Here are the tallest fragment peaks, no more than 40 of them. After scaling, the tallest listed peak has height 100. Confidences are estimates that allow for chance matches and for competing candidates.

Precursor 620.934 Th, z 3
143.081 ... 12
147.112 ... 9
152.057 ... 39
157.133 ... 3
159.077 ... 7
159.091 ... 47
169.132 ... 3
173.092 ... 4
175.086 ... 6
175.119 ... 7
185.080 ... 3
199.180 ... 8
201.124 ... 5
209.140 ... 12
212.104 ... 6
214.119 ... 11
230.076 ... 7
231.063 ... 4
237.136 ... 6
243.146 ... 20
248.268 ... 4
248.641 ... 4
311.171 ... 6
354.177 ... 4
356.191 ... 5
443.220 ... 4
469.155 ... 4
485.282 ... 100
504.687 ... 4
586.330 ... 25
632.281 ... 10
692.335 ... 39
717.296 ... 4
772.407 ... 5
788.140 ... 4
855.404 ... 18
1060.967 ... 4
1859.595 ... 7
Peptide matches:
- EAVEEDDDADWTPVNR | highly likely, 90%
Calculated mass: 1859.7810 Da | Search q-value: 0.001 | From protein: Eukaryotic translation initiation factor 3 subunit C (eif-3.C, O02328) | Position in protein: 271-286 | Species: Caenorhabditis elegans | Observed mass: 1859.780 Da | Order not fixed by the main ion series: E1-D10, P13-N15
Peaks accounted for: 159.091 (Imm-W), 173.092 (a2), 175.119 (y1), 214.119 (internal VN), 231.063 (internal DD), 243.146 (y4^2+), 311.171 (internal PVN), 485.282 (y4), 586.330 (y5), 772.407 (y6)

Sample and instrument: The sample analysed here came from Caenorhabditis elegans. Whole-worm lysate pulldown with biotinylated modified RNA baits; TCEP reduction, iodoacetamide alkylation, Lys-C/trypsin digestion, C18 desalting; nano RP-LC (50 cm EASY-Spray C18, 4 h gradient) on Q Exactive, DDA top-15 HCD; MaxQuant, iBAQ. Experimental condition: material: whole worm lysate, RNA bait pulldown; time: gravid adult; medium: NGM plates with E. coli HB101. The digestion used trypsin. For these measurements the instrument was Q Exactive. These are deconvoluted peaks, so an ion of higher charge, the precursor included, can appear at its 1+ m/z.